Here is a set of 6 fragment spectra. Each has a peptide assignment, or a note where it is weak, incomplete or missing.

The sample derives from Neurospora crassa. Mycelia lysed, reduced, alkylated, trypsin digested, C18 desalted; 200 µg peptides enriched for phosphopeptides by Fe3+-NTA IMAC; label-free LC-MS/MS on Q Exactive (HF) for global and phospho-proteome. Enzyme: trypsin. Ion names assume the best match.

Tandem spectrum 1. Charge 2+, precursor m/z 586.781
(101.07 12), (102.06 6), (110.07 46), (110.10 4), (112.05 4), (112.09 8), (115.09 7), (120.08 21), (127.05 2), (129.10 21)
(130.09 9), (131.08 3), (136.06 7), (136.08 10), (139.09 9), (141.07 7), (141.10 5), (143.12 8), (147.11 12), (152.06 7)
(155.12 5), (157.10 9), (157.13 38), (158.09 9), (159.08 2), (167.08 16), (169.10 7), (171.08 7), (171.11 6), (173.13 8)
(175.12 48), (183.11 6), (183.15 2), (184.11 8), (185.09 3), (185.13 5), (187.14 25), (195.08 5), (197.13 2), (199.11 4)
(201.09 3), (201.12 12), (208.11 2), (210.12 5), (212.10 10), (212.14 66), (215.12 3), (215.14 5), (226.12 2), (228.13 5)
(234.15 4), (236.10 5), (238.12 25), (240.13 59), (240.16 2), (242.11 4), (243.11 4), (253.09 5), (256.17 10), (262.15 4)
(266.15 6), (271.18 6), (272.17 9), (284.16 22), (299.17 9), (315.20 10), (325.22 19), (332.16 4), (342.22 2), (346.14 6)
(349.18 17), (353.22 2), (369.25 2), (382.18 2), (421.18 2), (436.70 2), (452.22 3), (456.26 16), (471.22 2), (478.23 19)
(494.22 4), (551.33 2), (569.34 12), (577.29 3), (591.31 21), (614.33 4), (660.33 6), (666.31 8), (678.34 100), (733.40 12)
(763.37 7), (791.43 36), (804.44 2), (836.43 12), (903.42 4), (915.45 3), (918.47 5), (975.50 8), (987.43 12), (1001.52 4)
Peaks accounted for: 102.06 is immonium E | 112.09 is immonium R-NH3 | 158.09 is y1-NH3 | 171.08 is b2-H3PO4 | 175.12 is y1 | 262.15 is y2 | 284.16 is b3-H3PO4 | 332.16 is y3-NH3 | 349.18 is y3 | 478.23 is y4 | 591.31 is y5 | 660.33 is y6-H2O | 678.34 is y6 | 791.43 is y7
Peptide call: TS[Phospho]LISIESSR (probable, 95%); or T[Phospho]SLISIESSR (outside chance, 5%)
Explained intensity: 28% | Backbone bonds with an ion: 7 of 9 | Order not fixed by the main ion series: T1-L3

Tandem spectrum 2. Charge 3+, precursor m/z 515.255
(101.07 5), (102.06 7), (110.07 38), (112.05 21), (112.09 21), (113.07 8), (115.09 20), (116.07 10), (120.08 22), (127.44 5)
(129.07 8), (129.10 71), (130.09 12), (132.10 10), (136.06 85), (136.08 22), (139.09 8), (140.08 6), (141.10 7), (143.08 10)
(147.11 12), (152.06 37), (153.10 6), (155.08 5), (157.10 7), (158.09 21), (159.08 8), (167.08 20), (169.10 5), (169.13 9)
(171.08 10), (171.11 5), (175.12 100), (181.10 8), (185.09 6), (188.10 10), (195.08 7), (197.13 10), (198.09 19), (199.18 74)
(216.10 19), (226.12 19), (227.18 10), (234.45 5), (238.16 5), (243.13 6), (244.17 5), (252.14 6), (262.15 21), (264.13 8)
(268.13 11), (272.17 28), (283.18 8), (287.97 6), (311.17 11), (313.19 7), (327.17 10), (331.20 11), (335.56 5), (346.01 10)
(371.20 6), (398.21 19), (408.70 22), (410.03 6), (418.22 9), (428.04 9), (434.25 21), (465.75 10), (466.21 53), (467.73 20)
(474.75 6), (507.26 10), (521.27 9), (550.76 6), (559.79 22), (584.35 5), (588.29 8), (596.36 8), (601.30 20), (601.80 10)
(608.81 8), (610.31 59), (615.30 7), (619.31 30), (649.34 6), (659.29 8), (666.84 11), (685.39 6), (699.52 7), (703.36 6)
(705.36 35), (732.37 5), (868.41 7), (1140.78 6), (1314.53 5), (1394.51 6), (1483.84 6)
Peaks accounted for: 112.09 is immonium R-NH3 | 158.09 is y1-NH3 | 175.12 is y1 | 199.18 is a2 | 227.18 is b2 | 252.14 is y5-H2O++ | 262.15 is y2 | 521.27 is y5 | 559.79 is y11-H3PO4++ | 610.31 is y12-H3PO4++ | 659.29 is y12++ | 666.84 is y13-H3PO4++ | 705.36 is y7
Peptide call: LLTSTRS[Phospho]PSSATSR (uncertain, 60%); or LLTS[Phospho]TRSPSSATSR (outside chance, 20%); or LLTST[Phospho]RSPSSATSR (outside chance, 10%)

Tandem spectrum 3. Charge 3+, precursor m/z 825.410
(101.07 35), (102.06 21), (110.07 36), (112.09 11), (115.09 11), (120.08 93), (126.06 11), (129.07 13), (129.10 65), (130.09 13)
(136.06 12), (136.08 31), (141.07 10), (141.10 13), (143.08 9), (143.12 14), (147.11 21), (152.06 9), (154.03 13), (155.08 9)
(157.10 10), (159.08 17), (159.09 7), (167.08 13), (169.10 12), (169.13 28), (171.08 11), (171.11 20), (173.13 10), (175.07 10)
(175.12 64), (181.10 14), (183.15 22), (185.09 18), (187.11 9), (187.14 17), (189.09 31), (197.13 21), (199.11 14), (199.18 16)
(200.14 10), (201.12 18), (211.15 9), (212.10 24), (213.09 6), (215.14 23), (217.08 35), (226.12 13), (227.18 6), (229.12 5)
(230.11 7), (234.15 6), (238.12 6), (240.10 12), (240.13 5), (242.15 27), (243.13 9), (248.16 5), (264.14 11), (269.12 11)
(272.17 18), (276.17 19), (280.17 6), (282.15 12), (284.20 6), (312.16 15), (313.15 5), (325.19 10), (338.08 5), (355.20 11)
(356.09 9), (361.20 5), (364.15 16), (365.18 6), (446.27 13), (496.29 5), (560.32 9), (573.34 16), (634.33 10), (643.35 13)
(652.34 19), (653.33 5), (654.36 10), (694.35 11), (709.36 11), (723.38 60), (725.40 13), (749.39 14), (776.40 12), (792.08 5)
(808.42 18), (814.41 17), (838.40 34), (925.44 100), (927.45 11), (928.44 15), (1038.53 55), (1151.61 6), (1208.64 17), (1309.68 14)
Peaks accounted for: 101.07 is immonium Q | 112.09 is immonium R-NH3 | 136.08 is immonium Y | 175.07 is b2 | 175.12 is y1 | 276.17 is y2 | 284.20 is int GLL | 338.08 is b3-H2O | 356.09 is b3 | 446.27 is y4 | 560.32 is y5 | 723.38 is y6 | 925.44 is y8 | 1038.53 is y9 | 1151.61 is y10 | 1208.64 is y11 | 1309.68 is y12
Peptide call: SST[Phospho]PTTLGVIQTGLLSDYNGITR (favoured, 80%); or S[Phospho]STPTTLGVIQTGLLSDYNGITR (outside chance, 10%); or SS[Phospho]TPTTLGVIQTGLLSDYNGITR (outside chance, 5%)

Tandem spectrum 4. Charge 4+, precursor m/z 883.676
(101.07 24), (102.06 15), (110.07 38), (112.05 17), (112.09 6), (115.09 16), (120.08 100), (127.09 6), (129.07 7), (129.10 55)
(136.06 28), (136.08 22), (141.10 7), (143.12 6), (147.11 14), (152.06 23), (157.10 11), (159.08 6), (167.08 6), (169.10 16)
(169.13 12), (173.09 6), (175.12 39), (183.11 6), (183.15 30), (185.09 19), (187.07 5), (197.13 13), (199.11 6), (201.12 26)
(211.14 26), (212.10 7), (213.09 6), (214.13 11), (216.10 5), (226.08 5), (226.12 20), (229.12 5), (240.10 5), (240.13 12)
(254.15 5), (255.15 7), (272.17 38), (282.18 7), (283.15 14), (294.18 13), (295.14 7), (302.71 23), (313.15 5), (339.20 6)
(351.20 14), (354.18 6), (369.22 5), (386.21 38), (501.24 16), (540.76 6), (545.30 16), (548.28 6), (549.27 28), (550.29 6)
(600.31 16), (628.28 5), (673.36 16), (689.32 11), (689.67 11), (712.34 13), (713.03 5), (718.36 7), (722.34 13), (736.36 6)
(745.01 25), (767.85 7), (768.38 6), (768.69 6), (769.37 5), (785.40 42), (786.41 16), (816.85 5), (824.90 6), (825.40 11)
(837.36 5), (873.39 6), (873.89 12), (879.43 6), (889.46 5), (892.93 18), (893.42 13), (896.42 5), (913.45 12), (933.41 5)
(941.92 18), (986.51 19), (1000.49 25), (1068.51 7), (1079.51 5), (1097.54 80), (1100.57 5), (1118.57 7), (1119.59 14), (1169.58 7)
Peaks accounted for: 101.07 is immonium Q | 102.06 is immonium E | 110.07 is immonium H | 112.09 is immonium R-NH3 | 175.12 is y1 | 214.13 is b2 | 255.15 is y2-NH3 | 272.17 is y2 | 282.18 is int PLA | 283.15 is b3-H3PO4 | 295.14 is int PSQ-H2O | 313.15 is int PSQ | 369.22 is int PLAS | 386.21 is y3 | 501.24 is y4 | 540.76 is y10-NH3++ | 549.27 is y10++ | 600.31 is y5 | 628.28 is b17+++ | 767.85 is b15-H3PO4++ | 768.38 is y7-NH3 | 785.40 is y7 | 816.85 is b15++ | 837.36 is b8 | 873.39 is b16++ | 873.89 is b16++ M+1 | 879.43 is precursor-NH3++++ | 892.93 is b17-H3PO4++ | 896.42 is y8-NH3 | 913.45 is y8 | 933.41 is b17-NH3++ | 941.92 is b17++ | 1000.49 is y9 | 1079.51 is y10-H2O | 1097.54 is y10
Peptide call: RGS[Phospho]TINGAETANENHLHPLASALPSQGQVDNPR (favoured, 70%); or RGST[Phospho]INGAETANENHLHPLASALPSQGQVDNPR (outside chance, 20%)

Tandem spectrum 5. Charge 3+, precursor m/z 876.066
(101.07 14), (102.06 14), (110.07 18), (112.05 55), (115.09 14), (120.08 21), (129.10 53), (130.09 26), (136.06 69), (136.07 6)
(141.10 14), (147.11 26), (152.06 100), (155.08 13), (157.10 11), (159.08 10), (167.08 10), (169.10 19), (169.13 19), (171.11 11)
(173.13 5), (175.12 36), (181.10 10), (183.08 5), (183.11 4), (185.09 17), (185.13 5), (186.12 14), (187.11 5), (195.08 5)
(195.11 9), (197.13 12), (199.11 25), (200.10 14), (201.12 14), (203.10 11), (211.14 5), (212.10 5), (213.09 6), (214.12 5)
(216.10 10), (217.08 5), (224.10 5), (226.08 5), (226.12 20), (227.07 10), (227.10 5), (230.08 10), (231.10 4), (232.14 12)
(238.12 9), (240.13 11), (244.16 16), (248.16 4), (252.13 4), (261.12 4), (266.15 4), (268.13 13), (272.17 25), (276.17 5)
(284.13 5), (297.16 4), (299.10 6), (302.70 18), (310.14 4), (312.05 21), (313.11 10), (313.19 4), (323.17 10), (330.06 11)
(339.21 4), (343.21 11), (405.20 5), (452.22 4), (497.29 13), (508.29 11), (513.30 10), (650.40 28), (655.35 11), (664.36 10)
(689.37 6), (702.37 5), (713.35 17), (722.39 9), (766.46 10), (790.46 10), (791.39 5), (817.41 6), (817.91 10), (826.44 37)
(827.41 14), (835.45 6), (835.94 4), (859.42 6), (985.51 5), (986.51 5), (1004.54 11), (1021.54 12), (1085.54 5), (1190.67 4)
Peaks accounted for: 129.10 is y1-H2O | 130.09 is y1-NH3 | 147.11 is y1 | 185.09 is b2-H2O | 203.10 is b2 | 248.16 is y2 | 513.30 is y5 | 713.35 is b7-H2O | 766.46 is y7 | 791.39 is y16-H3PO4++
Peptide call: TTNDSVLTDTGDDLSGST[Phospho]PRPPATK (outside chance, 35%); or TTNDSVLTDTGDDLSGS[Phospho]TPRPPATK (outside chance, 30%); or TTNDSVLTDTGDDLS[Phospho]GSTPRPPATK (outside chance, 20%)

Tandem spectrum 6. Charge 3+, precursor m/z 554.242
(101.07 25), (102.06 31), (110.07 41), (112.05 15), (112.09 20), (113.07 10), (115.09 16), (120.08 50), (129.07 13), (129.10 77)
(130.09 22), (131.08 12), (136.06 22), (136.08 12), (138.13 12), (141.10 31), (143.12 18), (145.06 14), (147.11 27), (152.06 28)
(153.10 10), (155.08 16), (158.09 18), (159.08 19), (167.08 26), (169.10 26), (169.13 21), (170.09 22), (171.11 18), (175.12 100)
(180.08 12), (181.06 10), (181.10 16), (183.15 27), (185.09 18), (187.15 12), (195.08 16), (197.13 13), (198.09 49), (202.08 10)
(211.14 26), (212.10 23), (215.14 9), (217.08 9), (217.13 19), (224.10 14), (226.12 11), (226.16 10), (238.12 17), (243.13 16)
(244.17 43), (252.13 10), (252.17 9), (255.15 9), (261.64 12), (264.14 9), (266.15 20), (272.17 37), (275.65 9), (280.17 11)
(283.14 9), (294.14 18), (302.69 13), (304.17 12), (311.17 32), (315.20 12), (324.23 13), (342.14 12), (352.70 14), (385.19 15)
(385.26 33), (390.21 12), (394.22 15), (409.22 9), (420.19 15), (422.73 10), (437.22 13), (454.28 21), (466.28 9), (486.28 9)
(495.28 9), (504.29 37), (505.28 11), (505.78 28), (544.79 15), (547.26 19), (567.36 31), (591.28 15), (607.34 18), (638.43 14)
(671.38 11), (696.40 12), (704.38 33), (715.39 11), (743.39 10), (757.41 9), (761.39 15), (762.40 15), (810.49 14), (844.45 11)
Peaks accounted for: 110.07 is immonium H | 112.09 is immonium R-NH3 | 120.08 is immonium F | 131.08 is a2 | 158.09 is y1-NH3 | 159.08 is b2 | 175.12 is y1 | 255.15 is y2-NH3 | 272.17 is y2 | 304.17 is y5++ | 342.14 is b4-H2O | 352.70 is y6++ | 394.22 is y7-H3PO4++ | 422.73 is y8-H3PO4++ | 544.79 is y10-H3PO4++ | 607.34 is y5 | 704.38 is y6 | 844.45 is y8-H3PO4
Peptide call: TGSNDPFGT[Phospho]PPHTPR (secure, 99%)
Explained intensity: 23% | Backbone bonds with an ion: 5 of 14 | Order not fixed by the main ion series: T1-G2, S3-T9, P11-T13